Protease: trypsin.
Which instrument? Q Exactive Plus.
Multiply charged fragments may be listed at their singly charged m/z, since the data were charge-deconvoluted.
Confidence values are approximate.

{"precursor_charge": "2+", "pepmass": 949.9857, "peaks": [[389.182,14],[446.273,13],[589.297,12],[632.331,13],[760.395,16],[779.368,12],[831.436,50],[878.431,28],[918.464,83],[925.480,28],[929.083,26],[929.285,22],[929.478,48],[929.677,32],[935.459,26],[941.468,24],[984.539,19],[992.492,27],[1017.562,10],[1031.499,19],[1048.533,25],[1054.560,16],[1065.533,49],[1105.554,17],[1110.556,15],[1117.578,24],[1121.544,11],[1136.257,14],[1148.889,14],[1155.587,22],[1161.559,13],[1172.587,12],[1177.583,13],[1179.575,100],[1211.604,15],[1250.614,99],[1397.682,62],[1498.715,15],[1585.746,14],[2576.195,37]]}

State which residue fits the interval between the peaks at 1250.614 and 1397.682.
Peak-to-peak difference 147.068; matches phenylalanine (F), residue mass 147.068.

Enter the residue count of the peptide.
17 residues long.

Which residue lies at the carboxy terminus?
Arginine (R).

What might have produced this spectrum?
  LSLSTFANFSAQE(cam)TLGR, probability 90%

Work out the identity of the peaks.
446.273 y4; 632.331 y5; 760.395 y6; 831.436 y7; 918.464 y8; 941.468 precursor-NH3 2+; 1065.533 y9; 1161.559 y10-H2O; 1179.575 y10; 1250.614 y11; 1397.682 y12

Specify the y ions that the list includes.
y4, y5, y6, y7, y8, y9, y10, y11 and y12.